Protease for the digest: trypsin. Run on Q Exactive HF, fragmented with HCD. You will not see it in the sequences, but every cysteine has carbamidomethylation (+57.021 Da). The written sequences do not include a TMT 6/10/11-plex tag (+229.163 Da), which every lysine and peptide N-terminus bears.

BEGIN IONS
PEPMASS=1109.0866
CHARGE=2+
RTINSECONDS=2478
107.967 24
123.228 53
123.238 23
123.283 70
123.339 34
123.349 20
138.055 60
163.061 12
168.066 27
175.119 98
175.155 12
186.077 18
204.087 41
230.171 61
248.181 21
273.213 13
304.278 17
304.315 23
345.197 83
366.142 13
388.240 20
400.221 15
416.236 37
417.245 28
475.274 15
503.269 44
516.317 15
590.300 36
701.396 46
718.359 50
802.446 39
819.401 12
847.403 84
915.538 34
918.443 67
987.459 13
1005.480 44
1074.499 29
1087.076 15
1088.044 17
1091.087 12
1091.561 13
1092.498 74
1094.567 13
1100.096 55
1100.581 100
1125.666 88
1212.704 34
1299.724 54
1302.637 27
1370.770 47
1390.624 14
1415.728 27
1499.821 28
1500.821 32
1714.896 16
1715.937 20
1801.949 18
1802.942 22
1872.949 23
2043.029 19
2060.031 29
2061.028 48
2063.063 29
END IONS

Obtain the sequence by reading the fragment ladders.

Precursor: m/z 1109.0866; charge: 2+; neutral mass: 2216.159 Da.

y ladder, starting at 19.018 for water plus a proton, read from the C-terminus:
y1 175.119: +156.101 = R
y3 417.245: +242.126 = tentatively E + L/I, order unknown
y4 516.317: +99.072 = V
y6 701.396: +185.079 = tentatively A + N, or G + Q, order unknown
y7 802.446: +101.050 = T
y8 915.538: +113.092 = L/I
y10 1125.666: +210.128 = tentatively L/I + P, order unknown
y11 1212.704: +87.038 = S
y12 1299.724: +87.020 = S
y13 1370.770: +71.046 = A
y14 1499.821: +129.051 = E
y16 1714.896: +215.075 = tentatively N + T, or Q + S, order unknown
y18 1872.949: +158.053 = tentatively A + S, or G + T, order unknown
MH+ exceeds the last y ion by 344.22, corresponding to D with the terminal +229.16

Starting from a proton (1.007), the b series reads from the N-terminus:
b1 345.197: +344.190 = D with the terminal +229.16
b2 416.236: +71.039 = A
b3 503.269: +87.033 = S
b4 590.300: +87.031 = S
b5 718.359: +128.059 = Q
b6 847.403: +129.044 = E
b7 918.443: +71.040 = A
b8 1005.480: +87.037 = S
b9 1092.498: +87.018 = S
b11 1302.637: +210.139 = tentatively L/I + P, order unknown
b12 1415.728: +113.091 = L/I

Reading, N- to C-terminus: DASSQEASS<210.139>LT<185.079>V<242.126>R (unresolved stretches are given as masses). L = Leu or Ile.

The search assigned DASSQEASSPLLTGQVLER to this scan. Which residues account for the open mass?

210.139 = PL (calculated 210.137)
185.079 = GQ (calculated 185.080)
242.126 = LE (calculated 242.127)
Calculated mass 2216.149 Da; observed 2216.159 Da.

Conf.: high, 99%
What each peak is: 175.12 -> y1 | 417.25 -> y3 | 516.32 -> y4 | 701.40 -> y6 | 802.45 -> y7 | 915.54 -> y8 | 1125.67 -> y10 | 1212.70 -> y11 | 1299.72 -> y12 | 1370.77 -> y13 | 1499.82 -> y14 | 1714.90 -> y16 | 1801.95 -> y17 | 1872.95 -> y18 | 345.20 -> b1 | 416.24 -> b2 | 503.27 -> b3 | 590.30 -> b4 | 718.36 -> b5 | 847.40 -> b6 | 918.44 -> b7 | 1005.48 -> b8 | 1092.50 -> b9 | 1302.64 -> b11 | 1415.73 -> b12 | 2043.03 -> b18 | 400.22 -> y3-NH3 | 987.46 -> b8-H2O | 1074.50 -> b9-H2O | 388.24 -> a2 | 475.27 -> a3 | 1100.10 -> precursor-H2O^2 | 1100.58 -> precursor-NH3^2 | 230.17 -> cleaved tag | 1500.82 -> y14+i | 1802.94 -> y17+i